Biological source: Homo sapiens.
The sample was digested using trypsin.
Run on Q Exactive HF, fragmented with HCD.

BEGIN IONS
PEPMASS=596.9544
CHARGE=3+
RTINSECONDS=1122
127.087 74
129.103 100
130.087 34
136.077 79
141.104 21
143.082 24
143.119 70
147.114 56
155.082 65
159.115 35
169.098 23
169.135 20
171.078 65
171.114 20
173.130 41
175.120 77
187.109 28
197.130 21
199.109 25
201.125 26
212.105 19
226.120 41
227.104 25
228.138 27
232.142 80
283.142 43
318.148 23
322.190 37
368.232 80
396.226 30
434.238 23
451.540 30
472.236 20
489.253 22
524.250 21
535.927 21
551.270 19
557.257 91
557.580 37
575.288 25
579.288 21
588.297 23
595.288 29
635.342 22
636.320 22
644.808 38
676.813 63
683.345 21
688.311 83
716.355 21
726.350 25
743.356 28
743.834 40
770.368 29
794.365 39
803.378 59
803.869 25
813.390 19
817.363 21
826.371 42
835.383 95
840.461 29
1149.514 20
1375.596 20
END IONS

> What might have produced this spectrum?
VSVQPEESYSH[+57.0215]WQR
Conf.: 90%

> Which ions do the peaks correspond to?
{"imm Y": 136.077, "a2+": 159.115, "b2-H2O+": 169.098, "y1+": 175.120, "b2+": 187.109, "b4-H2O+": 396.226, "y3-NH3+": 472.236, "y3+": 489.253, "y4+": 683.345, "y10++": 688.311, "b12++": 743.834, "y5+": 770.368, "y8+": 1149.514, "y10+": 1375.596}

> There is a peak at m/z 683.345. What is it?
The annotation at m/z 683.345 is y4+, which stands for the last 4 residues (HWQR), charge 1+.

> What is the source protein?
Sulfite oxidase, mitochondrial (SUOX, P51687), residues 384 to 397.

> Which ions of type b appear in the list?
b2 and b12.

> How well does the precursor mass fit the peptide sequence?
With a calculated m/z of 596.9482, the error comes to +10.4 ppm.